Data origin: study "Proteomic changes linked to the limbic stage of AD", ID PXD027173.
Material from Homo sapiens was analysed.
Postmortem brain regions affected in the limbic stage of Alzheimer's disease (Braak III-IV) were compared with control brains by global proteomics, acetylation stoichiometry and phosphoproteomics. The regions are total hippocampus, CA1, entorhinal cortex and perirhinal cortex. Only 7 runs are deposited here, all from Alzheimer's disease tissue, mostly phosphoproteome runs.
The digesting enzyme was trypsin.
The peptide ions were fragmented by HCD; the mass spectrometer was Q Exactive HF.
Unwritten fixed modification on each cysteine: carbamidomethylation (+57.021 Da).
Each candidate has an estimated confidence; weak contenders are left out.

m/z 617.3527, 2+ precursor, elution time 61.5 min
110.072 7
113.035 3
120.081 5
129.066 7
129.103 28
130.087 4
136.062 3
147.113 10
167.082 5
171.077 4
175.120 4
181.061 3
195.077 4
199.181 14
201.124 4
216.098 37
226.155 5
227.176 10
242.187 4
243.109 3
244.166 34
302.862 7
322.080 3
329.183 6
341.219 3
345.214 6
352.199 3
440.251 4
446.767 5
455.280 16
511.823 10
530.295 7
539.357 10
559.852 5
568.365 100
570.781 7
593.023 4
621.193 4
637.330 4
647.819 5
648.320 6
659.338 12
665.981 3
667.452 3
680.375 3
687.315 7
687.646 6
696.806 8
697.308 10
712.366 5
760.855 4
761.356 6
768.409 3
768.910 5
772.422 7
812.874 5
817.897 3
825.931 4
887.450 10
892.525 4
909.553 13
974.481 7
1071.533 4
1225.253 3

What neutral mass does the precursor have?
1232.691 Da, i.e. (m/z − 1.00728) × 2.

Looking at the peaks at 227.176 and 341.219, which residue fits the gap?
It works out to 114.043, which fits asparagine (N) (residue mass 114.043).

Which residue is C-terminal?
K = lysine.

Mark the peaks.
147.113 -> y1 +K, 637.330 -> y5, 227.176 -> b2 +LL, 341.219 -> b3 +N, 129.103 -> y1-H2O, 130.087 -> y1-NH3, 242.187 -> y2-H2O, 539.357 -> y5-H3PO4, 667.452 -> y6-H3PO4, 909.553 -> y8-H3PO4, 455.280 -> y8-H3PO4++, 511.823 -> y9-H3PO4++, 199.181 -> a2, 568.365 -> precursor-H3PO4++

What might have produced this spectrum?
LLNQKPLS(ph)LK (confidence 99%)

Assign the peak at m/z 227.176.
The peak at m/z 227.176 is the ion b2, which here means the first 2 residues (LL), charge 1+.

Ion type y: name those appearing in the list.
y1 and y5.

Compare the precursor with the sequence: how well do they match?
The m/z should be 617.3520 in theory, so the error is +1.2 ppm.

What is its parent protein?
E3 ubiquitin-protein ligase LRSAM1 (LRSAM1, Q6UWE0), residues 555 to 564.